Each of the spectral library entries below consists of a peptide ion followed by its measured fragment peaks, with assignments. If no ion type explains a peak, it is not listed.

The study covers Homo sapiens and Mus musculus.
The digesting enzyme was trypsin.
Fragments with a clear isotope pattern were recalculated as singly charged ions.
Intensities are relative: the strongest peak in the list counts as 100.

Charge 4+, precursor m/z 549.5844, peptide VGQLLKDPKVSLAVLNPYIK
- 101.071, int 24 <immonium Q>
- 129.102, int 69 <a2+>
- 136.075, int 35 <immonium Y>
- 147.112, int 22 <y1+>
- 228.134, int 21 <int LN>
- 260.195, int 19 <y2+>
- 261.124, int 18 <int PY>
- 285.154, int 33 <b3+>
- 398.235, int 17 <b4+>
- 511.320, int 17 <b5+>
- 520.310, int 100 <y4+>
- 634.354, int 74 <y5+>
- 747.437, int 56 <y6+>
- 754.442, int 32 <b7+>
- 1349.810, int 76 <b13+>
- 1448.878, int 53 <b14+>
Chance of being right: 99%